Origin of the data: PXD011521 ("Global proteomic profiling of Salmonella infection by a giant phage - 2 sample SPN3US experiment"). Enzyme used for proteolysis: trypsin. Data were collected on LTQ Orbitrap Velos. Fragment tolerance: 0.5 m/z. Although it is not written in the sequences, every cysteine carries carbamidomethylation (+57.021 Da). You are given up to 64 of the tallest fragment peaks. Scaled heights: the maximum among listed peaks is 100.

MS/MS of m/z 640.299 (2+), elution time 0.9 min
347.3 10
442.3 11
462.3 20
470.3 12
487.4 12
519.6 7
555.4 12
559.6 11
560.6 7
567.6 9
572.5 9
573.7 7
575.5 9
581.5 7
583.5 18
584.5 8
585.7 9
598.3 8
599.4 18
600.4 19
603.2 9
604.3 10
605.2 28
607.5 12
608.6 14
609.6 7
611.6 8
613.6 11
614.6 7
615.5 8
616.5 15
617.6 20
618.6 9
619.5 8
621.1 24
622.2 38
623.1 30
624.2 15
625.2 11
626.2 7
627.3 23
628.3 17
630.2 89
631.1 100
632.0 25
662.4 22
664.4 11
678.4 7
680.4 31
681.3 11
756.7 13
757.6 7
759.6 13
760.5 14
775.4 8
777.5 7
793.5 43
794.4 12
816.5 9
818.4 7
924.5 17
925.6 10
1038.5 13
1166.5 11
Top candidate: IGANMIW[+31.9898]DAEK
Assignment confidence: very likely
Modified residues: dioxidation on W7; Monoisotopic mass: 1278.5914 Da; Explained intensity: 36%; Bonds covered: 8 of 10; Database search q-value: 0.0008; Observed mass: 1278.583 Da; Order not shown by the fragments: A9-K11
Matched peaks:
y3: 347.3
y4: 462.3
y5: 680.4
y6: 793.5
y7: 924.5
y8: 1038.5
y9^2+: 555.4
y10: 1166.5
b5: 487.4
b6: 600.4
b7: 818.4
y5-H2O: 662.4
y6-H2O: 775.4
b5-NH3: 470.3
precursor-H2O^2+: 631.1
y5 13C: 681.3
y6 13C: 794.4
y7 13C: 925.6